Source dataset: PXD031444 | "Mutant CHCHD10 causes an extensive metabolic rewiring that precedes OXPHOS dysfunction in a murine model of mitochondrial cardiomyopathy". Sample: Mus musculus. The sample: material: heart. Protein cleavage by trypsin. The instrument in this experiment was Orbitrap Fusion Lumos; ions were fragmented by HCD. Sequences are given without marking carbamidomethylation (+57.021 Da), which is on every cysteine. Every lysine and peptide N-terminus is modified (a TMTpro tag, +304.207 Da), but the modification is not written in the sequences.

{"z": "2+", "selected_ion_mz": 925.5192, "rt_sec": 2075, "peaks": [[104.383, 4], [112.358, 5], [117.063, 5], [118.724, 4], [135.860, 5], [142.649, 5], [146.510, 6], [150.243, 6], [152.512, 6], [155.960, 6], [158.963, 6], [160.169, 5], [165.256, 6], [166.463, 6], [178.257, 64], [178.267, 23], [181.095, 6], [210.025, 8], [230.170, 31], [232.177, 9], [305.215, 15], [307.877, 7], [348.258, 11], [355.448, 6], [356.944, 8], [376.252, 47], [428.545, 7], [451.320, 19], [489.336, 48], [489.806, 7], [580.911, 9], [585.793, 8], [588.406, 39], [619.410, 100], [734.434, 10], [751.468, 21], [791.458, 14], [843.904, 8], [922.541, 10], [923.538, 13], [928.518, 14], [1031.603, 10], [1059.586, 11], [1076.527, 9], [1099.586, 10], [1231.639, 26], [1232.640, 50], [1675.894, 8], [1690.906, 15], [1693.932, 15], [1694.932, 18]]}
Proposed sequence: ALVYGNHGDPAK
Certainty: high
Modifications: only the fixed ones | Calculated mass: 1849.0343 Da | Explained intensity: 50% | Cleavages seen: 9 of 11 | Source protein: Enoyl-[acyl-carrier-protein] reductase, mitochondrial (Mecr, Q9DCS3) | Position in protein: 45-56 | Species: Mus musculus | Order not fixed by the main ion series: G5-N6, P10-A11
Fragment annotation:
m/z 305.215: tag ion
m/z 348.258: a1
m/z 376.252: b1
m/z 451.320: y1
m/z 489.336: b2
m/z 588.406: b3
m/z 619.410: y3
m/z 734.434: y4
m/z 751.468: b4
m/z 791.458: y5
m/z 922.541: b6
m/z 928.518: y6
m/z 1031.603: a7
m/z 1059.586: b7
m/z 1099.586: y8
m/z 1231.639: b9